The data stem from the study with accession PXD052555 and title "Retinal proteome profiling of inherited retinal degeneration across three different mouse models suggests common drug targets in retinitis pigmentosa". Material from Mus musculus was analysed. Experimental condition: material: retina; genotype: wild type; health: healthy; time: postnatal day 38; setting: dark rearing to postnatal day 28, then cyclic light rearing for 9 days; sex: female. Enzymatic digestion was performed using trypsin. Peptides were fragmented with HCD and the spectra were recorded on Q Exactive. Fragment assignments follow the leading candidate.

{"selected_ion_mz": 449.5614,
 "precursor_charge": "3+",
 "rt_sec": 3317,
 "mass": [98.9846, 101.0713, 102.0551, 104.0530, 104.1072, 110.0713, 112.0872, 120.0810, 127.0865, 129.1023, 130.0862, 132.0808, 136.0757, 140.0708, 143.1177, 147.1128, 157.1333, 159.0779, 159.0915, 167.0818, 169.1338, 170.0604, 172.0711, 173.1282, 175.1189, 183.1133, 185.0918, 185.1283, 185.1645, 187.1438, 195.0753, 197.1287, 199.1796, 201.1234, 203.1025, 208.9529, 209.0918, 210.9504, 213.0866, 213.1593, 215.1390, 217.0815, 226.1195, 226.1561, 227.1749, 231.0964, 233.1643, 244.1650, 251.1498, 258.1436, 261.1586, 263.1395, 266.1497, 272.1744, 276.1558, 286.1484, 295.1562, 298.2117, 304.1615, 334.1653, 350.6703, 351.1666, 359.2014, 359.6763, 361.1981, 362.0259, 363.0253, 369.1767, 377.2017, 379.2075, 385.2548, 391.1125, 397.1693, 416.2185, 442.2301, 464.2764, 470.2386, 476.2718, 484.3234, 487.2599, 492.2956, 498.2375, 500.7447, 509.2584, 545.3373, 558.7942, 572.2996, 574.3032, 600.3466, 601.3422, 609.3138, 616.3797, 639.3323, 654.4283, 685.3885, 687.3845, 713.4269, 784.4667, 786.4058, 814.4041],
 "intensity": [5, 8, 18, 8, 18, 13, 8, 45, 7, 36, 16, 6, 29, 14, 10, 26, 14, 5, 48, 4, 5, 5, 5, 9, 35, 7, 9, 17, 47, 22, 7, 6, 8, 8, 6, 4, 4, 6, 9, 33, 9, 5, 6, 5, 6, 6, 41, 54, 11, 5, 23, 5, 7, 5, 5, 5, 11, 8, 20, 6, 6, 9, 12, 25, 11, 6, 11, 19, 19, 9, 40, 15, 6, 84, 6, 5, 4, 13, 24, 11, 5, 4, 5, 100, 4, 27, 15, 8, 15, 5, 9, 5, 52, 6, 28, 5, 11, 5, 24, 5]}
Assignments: 102.0551 a1; 112.0872 imm(R-NH3); 159.0915 imm(W); 175.1189 y1; 203.1025 a2; 213.0866 b2-H2O; 231.0964 b2; 286.1484 y2-H2O; 295.1562 y4++; 304.1615 y2; 350.6703 y5-H2O++; 351.1666 y5-NH3++; 359.6763 y5++; 416.2185 y6++; 498.2375 b4-H2O; 500.7447 y7-NH3++; 509.2584 y7++; 558.7942 y8++; 609.3138 y9++; 814.4041 y6-NH3
Peptide: ETVWLEREER
Confidence in the match: 0.99
Calculated mass: 1345.6626 Da
Precursor mass error: -0.2 ppm
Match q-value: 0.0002
Observed mass: 1345.662 Da